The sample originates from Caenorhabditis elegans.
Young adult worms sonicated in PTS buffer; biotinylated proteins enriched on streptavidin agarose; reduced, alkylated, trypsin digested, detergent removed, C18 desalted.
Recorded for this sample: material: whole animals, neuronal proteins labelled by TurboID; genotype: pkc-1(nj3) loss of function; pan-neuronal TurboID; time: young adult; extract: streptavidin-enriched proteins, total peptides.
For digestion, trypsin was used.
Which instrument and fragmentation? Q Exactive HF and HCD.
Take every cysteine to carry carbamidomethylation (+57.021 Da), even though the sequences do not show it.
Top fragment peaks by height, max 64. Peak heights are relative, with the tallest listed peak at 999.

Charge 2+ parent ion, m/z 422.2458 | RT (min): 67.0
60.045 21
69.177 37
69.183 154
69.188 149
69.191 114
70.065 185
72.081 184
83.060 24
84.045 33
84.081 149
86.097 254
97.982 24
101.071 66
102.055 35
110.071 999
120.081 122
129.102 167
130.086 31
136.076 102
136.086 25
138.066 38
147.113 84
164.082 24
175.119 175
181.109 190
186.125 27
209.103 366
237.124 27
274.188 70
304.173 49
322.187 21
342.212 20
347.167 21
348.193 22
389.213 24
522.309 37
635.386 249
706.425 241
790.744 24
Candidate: HALYLAR
Confidence: 99%
Modified residues: none
Intensity explained: 59%
Source protein: Probable methylcrotonoyl-CoA carboxylase beta chain, mitochondrial (mccc-2, P34385)
Precursor neutral mass: 842.477 Da
Fragment annotation:
imm H 110.071
b(2)+ 209.103
imm L/I 86.097
y(5)+ 635.386
y(6)+ 706.425
a(2)+ 181.109
y(1)+ 175.119
imm Y 136.076
b(3)-H2O+ 304.173
y(4)+ 522.309
internal ALY 348.193
b(3)+ 322.187
y(3)-NH3+ 342.212